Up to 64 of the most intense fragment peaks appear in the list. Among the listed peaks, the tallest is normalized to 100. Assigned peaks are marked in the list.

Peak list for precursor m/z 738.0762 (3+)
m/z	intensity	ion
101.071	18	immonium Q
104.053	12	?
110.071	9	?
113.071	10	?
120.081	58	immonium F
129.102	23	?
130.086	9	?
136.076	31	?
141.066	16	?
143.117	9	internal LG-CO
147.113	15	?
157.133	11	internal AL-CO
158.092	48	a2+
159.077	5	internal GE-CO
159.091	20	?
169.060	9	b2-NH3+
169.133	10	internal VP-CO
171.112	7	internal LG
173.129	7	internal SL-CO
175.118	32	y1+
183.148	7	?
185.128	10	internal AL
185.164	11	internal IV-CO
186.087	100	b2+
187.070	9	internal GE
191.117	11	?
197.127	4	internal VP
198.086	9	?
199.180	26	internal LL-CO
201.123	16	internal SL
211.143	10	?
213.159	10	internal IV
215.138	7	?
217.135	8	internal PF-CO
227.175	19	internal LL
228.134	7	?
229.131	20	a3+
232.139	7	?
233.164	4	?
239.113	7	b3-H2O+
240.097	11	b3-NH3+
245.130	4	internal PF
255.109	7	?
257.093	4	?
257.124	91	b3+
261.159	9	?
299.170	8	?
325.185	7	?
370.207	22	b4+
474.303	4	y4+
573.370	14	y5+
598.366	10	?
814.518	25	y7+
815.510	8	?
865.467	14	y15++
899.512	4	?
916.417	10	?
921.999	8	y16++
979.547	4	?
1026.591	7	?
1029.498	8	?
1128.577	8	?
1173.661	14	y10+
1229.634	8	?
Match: NAALLGEDRVPFDQIVSLVR (fairly high)
Molecular formula: C98H162N28O30; Precursor error: +2.5 ppm; Bonds covered: 9 of 19; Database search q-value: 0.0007; From protein: Centrosomal protein of 19 kDa (PCOR1329_LOCUS72685, A0ABN9X685); Protein positions: 65-84

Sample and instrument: The sample comes from Prorocentrum donghaiense. Sample details: material: cells (field phytoplankton); setting: coastal sea, dinoflagellate bloom area; extract: tryptic peptides, high-pH reversed-phase fraction. Enzyme: trypsin. The instrument in this experiment was Q Exactive HF; ions were fragmented by HCD.